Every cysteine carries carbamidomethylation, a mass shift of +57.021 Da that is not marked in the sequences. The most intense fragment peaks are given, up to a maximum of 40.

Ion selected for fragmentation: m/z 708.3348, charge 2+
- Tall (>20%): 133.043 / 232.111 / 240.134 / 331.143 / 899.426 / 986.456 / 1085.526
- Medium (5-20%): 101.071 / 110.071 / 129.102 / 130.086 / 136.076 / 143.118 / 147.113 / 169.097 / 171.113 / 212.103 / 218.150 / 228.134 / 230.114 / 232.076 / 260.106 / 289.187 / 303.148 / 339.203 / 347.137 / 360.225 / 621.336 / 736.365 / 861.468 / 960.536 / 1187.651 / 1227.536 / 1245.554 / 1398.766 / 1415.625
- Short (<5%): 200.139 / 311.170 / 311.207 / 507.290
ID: VACVSYDNFAAAK, probability 0.99
Chemical formula: C62H94N16O20S | Mass error: -0.0 ppm | Share of listed intensity explained: 79% | Bond coverage: 11 of 12 | Protein: Rab GDP dissociation inhibitor (NEMVEDRAFT_v1g163393, A7RW44) | Residues: 338-350 | Protein's organism: Nematostella vectensis | Peptide ends: one end was not made by the enzyme | Order not shown by the fragments: V1-A2
Fragment assignments: {"129.10": "y1-H2O", "130.09": "y1-NH3", "133.04": "imm C(cam)", "136.08": "imm Y", "143.12": "a2", "147.11": "y1", "171.11": "b2", "200.14": "y2-H2O", "218.15": "y2", "232.08": "AC internal", "232.11": "CV-CO internal", "260.11": "CV internal", "289.19": "y3", "303.15": "a3", "311.17": "y6 2+", "331.14": "b3", "347.14": "CVS internal", "360.23": "y4", "507.29": "y5", "621.34": "y6", "736.37": "y7", "899.43": "y8", "986.46": "y9", "1085.53": "y10", "1227.54": "y11-H2O", "1245.55": "y11"}

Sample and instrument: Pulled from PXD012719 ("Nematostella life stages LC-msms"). The biological material was derived from Nematostella vectensis. For digestion, trypsin was used. Data were collected on Q Exactive. The software merged each recognised isotope cluster into one peak at charge 1.